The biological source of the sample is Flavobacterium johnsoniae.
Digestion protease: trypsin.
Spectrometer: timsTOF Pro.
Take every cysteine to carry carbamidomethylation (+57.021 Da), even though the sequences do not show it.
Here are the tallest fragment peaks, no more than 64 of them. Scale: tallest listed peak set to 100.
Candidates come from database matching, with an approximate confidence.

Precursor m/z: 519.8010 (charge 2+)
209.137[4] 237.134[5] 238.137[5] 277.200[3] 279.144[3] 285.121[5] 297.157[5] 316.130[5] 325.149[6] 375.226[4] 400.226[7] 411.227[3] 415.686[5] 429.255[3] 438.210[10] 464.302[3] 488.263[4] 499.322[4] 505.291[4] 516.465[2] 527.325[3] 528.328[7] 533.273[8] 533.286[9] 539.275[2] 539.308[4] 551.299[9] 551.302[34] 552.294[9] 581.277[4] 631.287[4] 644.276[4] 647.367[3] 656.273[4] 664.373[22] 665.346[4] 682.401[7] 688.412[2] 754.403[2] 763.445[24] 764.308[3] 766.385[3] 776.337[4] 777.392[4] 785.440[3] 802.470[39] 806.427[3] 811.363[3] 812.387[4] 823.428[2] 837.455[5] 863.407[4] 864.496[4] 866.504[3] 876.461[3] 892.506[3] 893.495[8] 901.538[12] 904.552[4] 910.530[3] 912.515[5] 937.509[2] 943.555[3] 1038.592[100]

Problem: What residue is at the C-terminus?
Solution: Lysine [K].

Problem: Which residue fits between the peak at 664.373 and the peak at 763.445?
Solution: The observed gap, 99.072, agrees with the residue mass of valine (V), 99.068.

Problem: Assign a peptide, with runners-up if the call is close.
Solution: HVNSILVEK
ID confidence: 99%

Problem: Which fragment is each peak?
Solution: 209.14 = a2 | 237.13 = b2 | 375.23 = y3 | 438.21 = b4 | 533.29 = b5-H2O | 551.30 = b5 | 664.37 = b6 | 688.41 = y6 | 763.45 = b7 | 785.44 = y7-NH3 | 802.47 = y7 | 864.50 = a8 | 892.51 = b8 | 901.54 = y8 | 1038.59 = prec

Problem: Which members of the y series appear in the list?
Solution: y3, y6, y7 and y8.

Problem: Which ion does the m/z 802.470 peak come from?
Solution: m/z 802.470: y7, the last 7 residues (NSILVEK), charge 1+.

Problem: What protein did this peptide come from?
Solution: DUF3822 family protein (BKM63_21725, A0A1J7CER2), residues 148 to 156; it is shared, with other genes numbering 1.

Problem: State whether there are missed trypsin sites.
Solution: Missed sites: 0.